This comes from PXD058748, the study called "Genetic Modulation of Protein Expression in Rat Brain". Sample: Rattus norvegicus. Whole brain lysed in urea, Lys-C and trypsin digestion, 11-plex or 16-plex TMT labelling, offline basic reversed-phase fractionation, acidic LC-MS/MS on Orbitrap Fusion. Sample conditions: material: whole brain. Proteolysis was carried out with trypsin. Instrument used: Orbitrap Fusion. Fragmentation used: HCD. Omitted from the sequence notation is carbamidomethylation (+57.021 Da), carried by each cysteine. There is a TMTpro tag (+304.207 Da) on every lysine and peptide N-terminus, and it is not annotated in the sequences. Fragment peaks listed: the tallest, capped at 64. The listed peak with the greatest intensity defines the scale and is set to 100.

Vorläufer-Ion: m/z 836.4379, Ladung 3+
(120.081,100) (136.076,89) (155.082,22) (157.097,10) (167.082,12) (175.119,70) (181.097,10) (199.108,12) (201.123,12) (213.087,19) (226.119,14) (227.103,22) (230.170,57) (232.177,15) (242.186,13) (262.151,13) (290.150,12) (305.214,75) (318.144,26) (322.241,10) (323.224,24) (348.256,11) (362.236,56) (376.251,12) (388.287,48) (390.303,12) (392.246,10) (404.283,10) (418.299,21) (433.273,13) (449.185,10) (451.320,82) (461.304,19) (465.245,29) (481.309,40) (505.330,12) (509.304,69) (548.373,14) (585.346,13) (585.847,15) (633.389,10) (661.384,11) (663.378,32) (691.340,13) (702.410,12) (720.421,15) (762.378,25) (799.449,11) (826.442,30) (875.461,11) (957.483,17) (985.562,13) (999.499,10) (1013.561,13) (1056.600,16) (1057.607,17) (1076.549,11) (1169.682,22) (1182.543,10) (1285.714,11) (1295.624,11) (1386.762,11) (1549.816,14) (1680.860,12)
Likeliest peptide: SIQSLHNQICSFEIEIER
Probability correct: 90%
Molecular formula: C102[13C]7H176N28[15N]2O35S
Error: +4.3 ppm
Share of listed intensity explained: 24%
Bond coverage: 7 of 17
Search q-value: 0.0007
Protein: TNF receptor-associated factor (Traf3, A0A0G2K7X2)
Protein positions: 329-346
Species: Rattus norvegicus
Observed mass: 2506.292 Da
Residues whose order the peaks leave open: L5-Q8, C10-E17
Peak assignments:
| m/z | ion |
|---|---|
| 120.081 | Imm-F |
| 175.119 | y1 |
| 305.214 | intact tag |
| 392.246 | b1 |
| 505.330 | b2 |
| 633.389 | b3 |
| 663.378 | b9^2 |
| 702.410 | b4-18 |
| 720.421 | b4 |
| 1182.543 | y9 |
| 1295.624 | y10 |